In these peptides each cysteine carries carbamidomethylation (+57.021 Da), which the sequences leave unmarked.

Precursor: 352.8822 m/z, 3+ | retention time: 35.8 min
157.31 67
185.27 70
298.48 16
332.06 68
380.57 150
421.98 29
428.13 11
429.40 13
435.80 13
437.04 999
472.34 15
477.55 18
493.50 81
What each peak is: {"185.27": "b_2", "332.06": "y_5 2+", "380.57": "y_6 2+", "437.04": "y_7 2+", "493.50": "y_8 2+"}
Putative peptide: ALLPHVLCK(+6.02) [high]
PTMs: a heavy SILAC label on K9
Formula: C42[13C]6H83N13O11S
Error: -0.9 ppm
Explained intensity: 88%
Bonds covered: 4 of 8
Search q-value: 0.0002
Source protein: Heterogeneous nuclear ribonucleoprotein U-like protein 2 (HNRNPUL2, Q1KMD3)
Residues: 398-406
Neutral mass: 1055.625 Da
Residues whose order the peaks leave open: H5-K9

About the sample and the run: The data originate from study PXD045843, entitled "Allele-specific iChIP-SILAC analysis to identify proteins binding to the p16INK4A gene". Taxon: Homo sapiens. Recorded for this sample: strain: HCT116; material: cells; treatment: anti-FLAG immunoprecipitation (iChIP of p16INK4A locus). Digestion: trypsin. Which instrument and fragmentation? LTQ Orbitrap Velos and CID. MS2 resolution: low (0.5 m/z tolerance).